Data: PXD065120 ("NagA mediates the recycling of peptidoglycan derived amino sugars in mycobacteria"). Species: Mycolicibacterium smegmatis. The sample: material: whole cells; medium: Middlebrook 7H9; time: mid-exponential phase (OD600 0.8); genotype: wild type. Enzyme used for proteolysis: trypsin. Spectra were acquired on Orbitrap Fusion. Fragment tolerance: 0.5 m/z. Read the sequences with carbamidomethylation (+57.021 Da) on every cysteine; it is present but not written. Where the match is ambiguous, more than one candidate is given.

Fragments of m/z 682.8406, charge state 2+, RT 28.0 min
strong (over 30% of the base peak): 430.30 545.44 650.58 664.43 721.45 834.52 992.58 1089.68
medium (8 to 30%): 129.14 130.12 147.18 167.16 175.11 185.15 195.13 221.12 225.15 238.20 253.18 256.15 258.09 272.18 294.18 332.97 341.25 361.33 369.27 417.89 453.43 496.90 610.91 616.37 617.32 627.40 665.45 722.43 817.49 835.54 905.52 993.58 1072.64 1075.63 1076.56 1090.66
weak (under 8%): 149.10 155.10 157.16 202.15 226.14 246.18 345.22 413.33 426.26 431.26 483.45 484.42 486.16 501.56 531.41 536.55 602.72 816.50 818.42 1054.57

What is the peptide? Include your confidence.
GSMPSALGPHPSAR (99%)

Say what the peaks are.
545.44 [y11(2+)] | 721.45 [y7] | 1089.68 [y11] | 664.43 [y6] | 430.30 [y4] | 834.52 [y8] | 992.58 [y10] | 1090.66 [y11 isotope] | 722.43 [y7 isotope] | 817.49 [y8-NH3] | 905.52 [y9] | 175.11 [y1] | 496.90 [y10(2+)] | 665.45 [y6 isotope] | 453.43 [y9(2+)] | 258.09 [b3-H2O] | 361.33 [y7(2+)] | 417.89 [y8(2+)] | 610.91 [y12(2+)] | 835.54 [y8 isotope] | 1072.64 [y11-NH3] | 616.37 [a7] | 993.58 [y10 isotope] | 345.22 [a4] | 157.16 [y1-H2O] | 246.18 [y2] | 531.41 [b6] | 816.50 [y8-H2O] | 413.33 [y4-NH3] | 818.42 [y8-NH3 isotope] | 431.26 [y4 isotope]